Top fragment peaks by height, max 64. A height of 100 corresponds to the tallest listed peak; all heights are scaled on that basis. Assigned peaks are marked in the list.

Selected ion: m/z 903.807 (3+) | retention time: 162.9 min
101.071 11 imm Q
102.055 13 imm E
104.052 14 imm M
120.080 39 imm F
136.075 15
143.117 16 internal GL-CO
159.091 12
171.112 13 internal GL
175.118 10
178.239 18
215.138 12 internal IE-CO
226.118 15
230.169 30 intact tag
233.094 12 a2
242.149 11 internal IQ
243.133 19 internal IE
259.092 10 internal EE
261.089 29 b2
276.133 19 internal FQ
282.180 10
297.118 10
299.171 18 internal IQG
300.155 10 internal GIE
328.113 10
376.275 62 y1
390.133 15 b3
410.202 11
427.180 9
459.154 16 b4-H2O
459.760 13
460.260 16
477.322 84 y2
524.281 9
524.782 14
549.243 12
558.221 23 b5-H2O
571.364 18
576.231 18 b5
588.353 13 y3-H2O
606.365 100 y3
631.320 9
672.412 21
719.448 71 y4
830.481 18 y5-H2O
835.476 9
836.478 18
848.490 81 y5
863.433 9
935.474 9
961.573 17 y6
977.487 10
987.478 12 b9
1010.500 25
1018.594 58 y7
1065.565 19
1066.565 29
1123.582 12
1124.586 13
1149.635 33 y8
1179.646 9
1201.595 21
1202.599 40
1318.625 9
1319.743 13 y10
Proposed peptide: MEESVIQGLFQQGLMGIEIETK[TMT6plex] (confidence 99%)
Theoretical neutral mass: 2708.3968 Da
Matched intensity: 66%
Measured neutral mass: 2708.399 Da

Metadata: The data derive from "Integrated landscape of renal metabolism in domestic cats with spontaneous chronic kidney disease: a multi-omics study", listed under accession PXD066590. Sample origin: Felis catus. Sample conditions: material: kidney cortex. Cleaved with trypsin. Spectrometer: Orbitrap Fusion Lumos.